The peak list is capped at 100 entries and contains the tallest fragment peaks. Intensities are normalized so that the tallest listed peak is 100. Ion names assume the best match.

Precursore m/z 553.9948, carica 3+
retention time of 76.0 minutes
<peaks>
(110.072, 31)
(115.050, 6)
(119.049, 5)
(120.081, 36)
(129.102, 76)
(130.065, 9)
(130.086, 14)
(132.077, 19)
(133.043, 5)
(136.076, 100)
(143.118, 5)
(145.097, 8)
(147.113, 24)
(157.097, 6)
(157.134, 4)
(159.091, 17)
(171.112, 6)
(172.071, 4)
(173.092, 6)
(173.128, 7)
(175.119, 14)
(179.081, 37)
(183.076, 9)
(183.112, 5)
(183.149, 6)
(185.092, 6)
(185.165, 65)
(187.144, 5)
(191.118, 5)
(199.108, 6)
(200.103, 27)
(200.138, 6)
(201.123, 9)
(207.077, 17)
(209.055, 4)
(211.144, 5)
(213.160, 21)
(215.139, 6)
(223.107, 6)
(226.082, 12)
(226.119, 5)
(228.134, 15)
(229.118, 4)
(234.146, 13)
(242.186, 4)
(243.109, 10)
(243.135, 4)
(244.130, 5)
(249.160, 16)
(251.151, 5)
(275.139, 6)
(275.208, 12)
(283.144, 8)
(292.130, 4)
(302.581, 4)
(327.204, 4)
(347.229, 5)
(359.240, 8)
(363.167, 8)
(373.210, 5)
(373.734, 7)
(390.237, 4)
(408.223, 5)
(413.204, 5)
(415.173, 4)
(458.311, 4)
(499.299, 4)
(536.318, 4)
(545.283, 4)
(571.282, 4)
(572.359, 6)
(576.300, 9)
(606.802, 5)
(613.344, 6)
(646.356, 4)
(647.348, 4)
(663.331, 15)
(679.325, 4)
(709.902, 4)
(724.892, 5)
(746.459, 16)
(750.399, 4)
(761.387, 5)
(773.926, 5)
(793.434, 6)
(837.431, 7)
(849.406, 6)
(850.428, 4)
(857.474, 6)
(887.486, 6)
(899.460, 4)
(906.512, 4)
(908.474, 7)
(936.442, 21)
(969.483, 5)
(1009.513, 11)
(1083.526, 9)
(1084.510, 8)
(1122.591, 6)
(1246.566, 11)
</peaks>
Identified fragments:
* 147.113 = y(1) +K
* 408.223 = y(3) +NF
* 536.318 = y(4) +K
* 746.459 = y(6) +PL
* 373.734 = y(6)++
* 709.902 = y(12)++
* 242.186 = b(2) +IK
* 129.102 = y(1)-H2O
* 130.086 = y(1)-NH3
* 857.474 = y(7)-H2O
* 120.081 = imm(F)
Proposed peptide: IKDLTTLEPLKNFK (0.90)
Mods: none | Elemental formula: C77H130N18O22 | Theoretical neutral mass: 1658.9607 Da | Error: +1.1 ppm | Bond coverage: 5 of 13 | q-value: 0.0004 | From protein: Acidic leucine-rich nuclear phosphoprotein 32 family member A (GEV33_006464, A0A8J6HL59) | Position in protein: 95-108 | Neutral mass: 1658.963 Da

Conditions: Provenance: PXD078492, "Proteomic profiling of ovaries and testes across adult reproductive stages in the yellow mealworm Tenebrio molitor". The biological material was derived from Tenebrio molitor. Experimental condition: material: ovary; time: 1 days post-eclosion. enzyme=trypsin. MS instrument: Q Exactive HF | fragmentation: HCD.